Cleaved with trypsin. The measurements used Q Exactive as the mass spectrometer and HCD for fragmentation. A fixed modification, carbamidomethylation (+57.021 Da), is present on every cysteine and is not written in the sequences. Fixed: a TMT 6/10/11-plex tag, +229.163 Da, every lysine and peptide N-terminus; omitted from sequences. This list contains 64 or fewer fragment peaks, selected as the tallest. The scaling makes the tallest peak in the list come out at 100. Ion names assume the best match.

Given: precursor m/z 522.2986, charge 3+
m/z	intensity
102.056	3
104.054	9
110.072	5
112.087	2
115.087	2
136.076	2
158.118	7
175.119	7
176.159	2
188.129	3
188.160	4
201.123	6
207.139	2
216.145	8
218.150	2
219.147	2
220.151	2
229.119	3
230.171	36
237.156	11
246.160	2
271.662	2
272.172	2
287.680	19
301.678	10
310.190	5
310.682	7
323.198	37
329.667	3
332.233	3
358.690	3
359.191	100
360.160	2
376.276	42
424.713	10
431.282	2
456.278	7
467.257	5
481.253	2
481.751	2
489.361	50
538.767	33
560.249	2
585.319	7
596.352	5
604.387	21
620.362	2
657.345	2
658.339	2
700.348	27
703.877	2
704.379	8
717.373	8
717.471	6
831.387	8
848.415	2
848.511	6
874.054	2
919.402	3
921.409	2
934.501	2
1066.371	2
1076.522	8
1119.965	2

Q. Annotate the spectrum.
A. 102.056 imm(E); 104.054 imm(M); 112.087 imm(R-NH3); 201.123 internal ID-CO; 229.119 internal ID; 230.171 intact tag; 237.156 b2^2; 301.678 b3^2; 359.191 b4^2; 360.160 internal DMI; 376.276 y1; 424.713 b5^2; 456.278 b2-NH3; 481.253 b6^2; 481.751 b6^2 isotope; 489.361 y2; 538.767 b7^2; 585.319 b3-NH3; 604.387 y3; 700.348 b4-NH3; 717.373 b4; 717.471 y4; 831.387 b5-NH3; 848.415 b5; 848.511 y5; 1076.522 b7

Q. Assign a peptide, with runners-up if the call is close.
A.
1. SREDMIDIK | 99%